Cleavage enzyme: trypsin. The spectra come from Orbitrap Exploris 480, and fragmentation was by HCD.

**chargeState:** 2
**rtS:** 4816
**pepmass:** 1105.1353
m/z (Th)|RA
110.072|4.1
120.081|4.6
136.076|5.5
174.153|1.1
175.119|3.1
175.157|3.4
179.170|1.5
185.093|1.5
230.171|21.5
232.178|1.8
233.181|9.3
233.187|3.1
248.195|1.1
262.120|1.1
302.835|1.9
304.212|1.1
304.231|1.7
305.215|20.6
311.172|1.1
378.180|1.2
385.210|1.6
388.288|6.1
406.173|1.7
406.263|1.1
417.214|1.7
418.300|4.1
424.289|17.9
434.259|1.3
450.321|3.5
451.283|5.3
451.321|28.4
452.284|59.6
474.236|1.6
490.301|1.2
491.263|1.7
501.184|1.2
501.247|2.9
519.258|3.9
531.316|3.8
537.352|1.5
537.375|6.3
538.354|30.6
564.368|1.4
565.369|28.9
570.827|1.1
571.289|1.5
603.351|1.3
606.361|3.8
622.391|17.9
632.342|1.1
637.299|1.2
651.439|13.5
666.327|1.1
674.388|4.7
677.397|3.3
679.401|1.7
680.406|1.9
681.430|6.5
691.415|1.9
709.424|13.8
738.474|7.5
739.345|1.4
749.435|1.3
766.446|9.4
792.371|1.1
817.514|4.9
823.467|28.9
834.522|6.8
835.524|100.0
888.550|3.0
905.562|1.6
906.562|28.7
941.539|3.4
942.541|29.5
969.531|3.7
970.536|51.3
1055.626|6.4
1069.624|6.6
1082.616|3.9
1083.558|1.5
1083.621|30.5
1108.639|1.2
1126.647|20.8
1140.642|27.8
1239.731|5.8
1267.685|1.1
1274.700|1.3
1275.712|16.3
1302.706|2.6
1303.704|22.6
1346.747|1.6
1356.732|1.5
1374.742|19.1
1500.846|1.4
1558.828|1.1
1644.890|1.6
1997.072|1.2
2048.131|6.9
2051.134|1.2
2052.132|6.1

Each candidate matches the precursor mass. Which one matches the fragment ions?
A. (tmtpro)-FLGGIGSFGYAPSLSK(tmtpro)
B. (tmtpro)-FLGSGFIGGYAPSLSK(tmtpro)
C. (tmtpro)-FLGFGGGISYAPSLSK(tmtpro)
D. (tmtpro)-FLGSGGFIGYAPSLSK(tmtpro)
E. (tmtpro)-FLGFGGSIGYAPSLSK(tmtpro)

Best fit: D
b and y ions matched: 18 for A, 20 for B, 15 for C, 23 for D and 19 for E.

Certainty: high
Annotated peaks: imm(F) = 120.081, imm(Y) = 136.076, PS internal = 185.093, GGF internal = 262.120, cleaved tag = 305.215, PSLS internal = 385.210, a1 = 424.289, y1 = 451.321, b1 = 452.284, a2 = 537.375, y2 = 538.354, b2 = 565.369, b3 = 622.391, y3 = 651.439, a4 = 681.430, b4-H2O = 691.415, b4 = 709.424, y4 = 738.474, b5 = 766.446, y5-H2O = 817.514, b6 = 823.467, y5 = 835.524, y6-H2O = 888.550, y6 = 906.562, a7 = 942.541, b7 = 970.536, a8 = 1055.626, y7 = 1069.624, b8 = 1083.621, y8-H2O = 1108.639, y8 = 1126.647, b9 = 1140.642, y9 = 1239.731, a10 = 1275.712, b10 = 1303.704, a11 = 1346.747, b11-H2O = 1356.732, b11 = 1374.742, y12 = 1500.846, b13 = 1558.828, y14 = 1644.890